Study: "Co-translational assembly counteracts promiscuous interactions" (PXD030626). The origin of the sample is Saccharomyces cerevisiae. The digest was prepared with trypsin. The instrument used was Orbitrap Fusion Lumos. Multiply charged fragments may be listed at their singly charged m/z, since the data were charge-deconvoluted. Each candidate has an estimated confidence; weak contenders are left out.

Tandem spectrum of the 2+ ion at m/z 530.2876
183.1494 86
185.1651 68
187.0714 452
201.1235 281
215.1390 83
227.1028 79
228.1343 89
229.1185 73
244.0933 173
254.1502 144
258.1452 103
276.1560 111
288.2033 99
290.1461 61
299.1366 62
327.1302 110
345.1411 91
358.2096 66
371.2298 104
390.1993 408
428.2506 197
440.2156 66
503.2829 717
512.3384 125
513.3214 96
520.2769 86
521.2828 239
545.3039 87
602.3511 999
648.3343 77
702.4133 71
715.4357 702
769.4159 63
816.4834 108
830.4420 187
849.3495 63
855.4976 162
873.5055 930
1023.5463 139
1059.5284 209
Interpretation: GEGTLVINEK [0.99]
Elemental formula: C45H78N12O17; Theoretical neutral mass: 1058.5608 Da; Matched intensity: 72%; Neutral mass: 1058.561 Da
Annotated peaks: 187.0714 = b2 | 215.1390 = int. TL | 228.1343 = int. IN | 244.0933 = b3 | 258.1452 = y2-18 | 276.1560 = y2 | 327.1302 = b4-18 | 345.1411 = b4 | 371.2298 = int. GTLV | 390.1993 = y3 | 428.2506 = y8-18(2+) | 440.2156 = b5-18 | 503.2829 = y4 | 521.2828 = precursor-18(2+) | 602.3511 = y5 | 715.4357 = y6 | 816.4834 = y7 | 855.4976 = y8-18 | 873.5055 = y8